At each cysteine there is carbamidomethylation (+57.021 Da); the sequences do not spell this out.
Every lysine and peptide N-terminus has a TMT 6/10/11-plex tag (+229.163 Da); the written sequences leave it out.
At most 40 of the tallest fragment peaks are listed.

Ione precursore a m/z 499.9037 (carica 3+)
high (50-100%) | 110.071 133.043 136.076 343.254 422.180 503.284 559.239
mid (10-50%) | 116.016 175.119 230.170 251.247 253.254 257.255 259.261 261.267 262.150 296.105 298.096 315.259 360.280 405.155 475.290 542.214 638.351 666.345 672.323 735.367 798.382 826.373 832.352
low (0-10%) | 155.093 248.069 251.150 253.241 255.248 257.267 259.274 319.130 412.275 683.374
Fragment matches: 175.119 = y1, 262.150 = y2, 422.180 = y3, 559.239 = y4, 672.323 = y5, 832.352 = y6, 343.254 = b1, 503.284 = b2, 666.345 = b3, 826.373 = b4, 405.155 = y3-NH3, 542.214 = y4-NH3, 315.259 = a1, 475.290 = a2, 638.351 = a3, 798.382 = a4, 248.069 = int. CS, 251.150 = int. LH, 298.096 = int. HC, 110.071 = imm. H, 133.043 = imm. C(cam), 136.076 = imm. Y, 230.170 = cleaved tag
First choice: ICYCLHCSR
How sure: 99%
Alternative assignments: none
PTMs: only the fixed ones; Chemical formula: C59[13C]4H101N18[15N]O17S3; Monoisotopic mass: 1496.6890 Da; Error: +0.2 ppm; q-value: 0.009; Residues whose order the peaks leave open: none

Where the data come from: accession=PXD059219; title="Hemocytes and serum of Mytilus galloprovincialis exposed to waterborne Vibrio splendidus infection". The biological source of the sample is Mytilus galloprovincialis. Recorded for this sample: run type: fraction series; material: hemocytes; tmt mix: 5 control and 5 Vibrio splendidus infected pools; fraction: high pH fraction 6. The enzyme used for digestion was trypsin. Instrument = LTQ Orbitrap Elite.